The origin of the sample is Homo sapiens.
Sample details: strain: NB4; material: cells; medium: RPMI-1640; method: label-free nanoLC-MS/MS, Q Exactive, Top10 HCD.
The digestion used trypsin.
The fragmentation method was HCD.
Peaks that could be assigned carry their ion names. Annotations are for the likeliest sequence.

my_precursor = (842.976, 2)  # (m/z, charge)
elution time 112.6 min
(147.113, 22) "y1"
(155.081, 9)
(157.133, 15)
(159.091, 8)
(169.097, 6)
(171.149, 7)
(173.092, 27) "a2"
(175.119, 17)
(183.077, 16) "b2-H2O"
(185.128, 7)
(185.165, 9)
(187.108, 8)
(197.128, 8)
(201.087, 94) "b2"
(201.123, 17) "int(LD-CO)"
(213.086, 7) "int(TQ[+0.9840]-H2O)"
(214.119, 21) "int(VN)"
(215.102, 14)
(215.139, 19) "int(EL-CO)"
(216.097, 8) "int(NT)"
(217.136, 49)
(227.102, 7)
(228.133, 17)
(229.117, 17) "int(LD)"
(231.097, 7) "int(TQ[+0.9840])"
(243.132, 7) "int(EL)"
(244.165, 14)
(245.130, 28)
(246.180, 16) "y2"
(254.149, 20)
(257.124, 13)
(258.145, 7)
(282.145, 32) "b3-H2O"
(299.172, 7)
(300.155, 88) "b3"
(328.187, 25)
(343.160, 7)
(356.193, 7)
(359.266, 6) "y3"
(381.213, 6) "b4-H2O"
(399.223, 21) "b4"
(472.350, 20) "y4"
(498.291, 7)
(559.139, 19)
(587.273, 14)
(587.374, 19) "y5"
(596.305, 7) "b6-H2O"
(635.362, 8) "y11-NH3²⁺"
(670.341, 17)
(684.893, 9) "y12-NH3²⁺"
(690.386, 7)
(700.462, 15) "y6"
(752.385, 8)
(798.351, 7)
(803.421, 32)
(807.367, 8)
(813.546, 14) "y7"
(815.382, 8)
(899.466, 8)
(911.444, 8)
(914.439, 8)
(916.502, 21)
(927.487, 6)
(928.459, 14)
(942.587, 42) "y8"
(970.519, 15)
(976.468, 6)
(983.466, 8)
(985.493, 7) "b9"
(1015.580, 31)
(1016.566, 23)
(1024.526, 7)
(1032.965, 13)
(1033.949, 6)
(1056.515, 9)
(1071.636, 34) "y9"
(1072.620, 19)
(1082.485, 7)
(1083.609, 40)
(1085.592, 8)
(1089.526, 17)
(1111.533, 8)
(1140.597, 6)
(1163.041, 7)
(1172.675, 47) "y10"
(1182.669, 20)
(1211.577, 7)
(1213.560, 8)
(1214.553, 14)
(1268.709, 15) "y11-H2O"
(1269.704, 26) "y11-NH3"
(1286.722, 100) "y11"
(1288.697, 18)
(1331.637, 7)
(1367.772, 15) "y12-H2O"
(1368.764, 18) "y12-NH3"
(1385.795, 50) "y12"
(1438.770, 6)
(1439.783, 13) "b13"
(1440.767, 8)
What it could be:
1. EAVVNTQ[+0.9840]ELLDLLVK, firm, 99%
Molecular formula: C75H129N17O26
Monoisotopic mass: 1683.9295 Da
Backbone bonds with an ion: 13 of 14
Stretches of unproven order: E1-A2